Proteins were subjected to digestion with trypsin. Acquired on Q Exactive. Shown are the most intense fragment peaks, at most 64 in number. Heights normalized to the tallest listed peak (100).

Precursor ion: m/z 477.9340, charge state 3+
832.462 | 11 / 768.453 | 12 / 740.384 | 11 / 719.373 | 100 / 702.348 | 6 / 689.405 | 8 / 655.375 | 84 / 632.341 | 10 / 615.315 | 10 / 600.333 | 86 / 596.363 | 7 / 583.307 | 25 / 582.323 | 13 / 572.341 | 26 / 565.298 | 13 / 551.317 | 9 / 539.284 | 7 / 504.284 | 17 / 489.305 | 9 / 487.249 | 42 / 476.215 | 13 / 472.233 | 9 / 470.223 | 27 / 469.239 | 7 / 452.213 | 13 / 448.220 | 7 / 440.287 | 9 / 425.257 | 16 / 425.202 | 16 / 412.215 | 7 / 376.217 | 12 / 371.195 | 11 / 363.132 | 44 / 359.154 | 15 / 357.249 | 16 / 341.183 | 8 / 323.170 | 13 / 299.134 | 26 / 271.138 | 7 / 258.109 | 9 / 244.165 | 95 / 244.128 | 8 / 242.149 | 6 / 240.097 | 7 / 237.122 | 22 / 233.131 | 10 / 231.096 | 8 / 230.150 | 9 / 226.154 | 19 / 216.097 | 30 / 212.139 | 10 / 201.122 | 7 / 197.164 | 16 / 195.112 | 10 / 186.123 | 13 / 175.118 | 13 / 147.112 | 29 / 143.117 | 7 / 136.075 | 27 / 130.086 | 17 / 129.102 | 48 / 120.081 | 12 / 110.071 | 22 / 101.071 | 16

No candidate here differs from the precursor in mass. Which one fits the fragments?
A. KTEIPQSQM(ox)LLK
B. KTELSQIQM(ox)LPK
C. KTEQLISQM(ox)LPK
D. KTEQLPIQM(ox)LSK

KTEQLISQM(ox)LPK, labeled C.

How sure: 99%
Assigned peaks:
147.112 → y1 +K
244.165 → y2 +P
357.249 → y3 +L
504.284 → y4 +M(ox)
632.341 → y5 +Q
719.373 → y6 +S
832.462 → y7 +I
230.150 → b2 +KT
487.249 → b4 +EQ
244.128 → b4++
600.333 → b5 +L
129.102 → y1-H2O
130.086 → y1-NH3
226.154 → y2-H2O
440.287 → y4-CH4SO
615.315 → y5-NH3
655.375 → y6-CH4SO
702.348 → y6-NH3
212.139 → b2-H2O
341.183 → b3-H2O
469.239 → b4-H2O
470.223 → b4-NH3
582.323 → b5-H2O
583.307 → b5-NH3
572.341 → a5
201.122 → int(IS)
216.097 → int(SQ)
231.096 → int(TE)
240.097 → int(EQ-H2O)
242.149 → int(QL)
258.109 → int(EQ)
359.154 → int(TEQ)
363.132 → int(SQM(ox))
476.215 → int(ISQM(ox))
101.071 → immonium Q